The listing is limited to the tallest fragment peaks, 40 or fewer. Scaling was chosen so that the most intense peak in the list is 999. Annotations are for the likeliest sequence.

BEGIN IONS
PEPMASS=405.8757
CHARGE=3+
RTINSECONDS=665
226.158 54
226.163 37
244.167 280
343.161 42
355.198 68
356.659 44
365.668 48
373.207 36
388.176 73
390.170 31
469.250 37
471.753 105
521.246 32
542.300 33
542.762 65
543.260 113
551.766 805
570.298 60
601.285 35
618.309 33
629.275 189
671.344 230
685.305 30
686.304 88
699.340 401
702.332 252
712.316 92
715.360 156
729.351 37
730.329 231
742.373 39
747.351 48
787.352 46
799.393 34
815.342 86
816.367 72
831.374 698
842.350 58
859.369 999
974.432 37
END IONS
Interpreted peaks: 244.167: y2, 373.207: y3, 618.309: y6, 715.360: y7, 471.753: y9(2+), 551.766: y10(2+), 742.373: b7, 355.198: y3-H2O, 601.285: y6-NH3, 542.762: y10-H2O(2+), 543.260: y10-NH3(2+), 343.161: internal PSGT, 388.176: internal C(+57.02)AR
Candidate: IC(+57.02)ARPSGTEPK [99%]
Modified residues: carbamidomethylation on C2; Calculated mass: 1214.6078 Da; Share of listed intensity explained: 32%; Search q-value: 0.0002

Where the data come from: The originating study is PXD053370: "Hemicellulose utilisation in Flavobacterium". This sample is of Flavobacterium sp. F52 origin. Recorded for this sample: material: whole cells; medium: minimal A medium with glucose. For digestion, trypsin was used. Run on Orbitrap Fusion.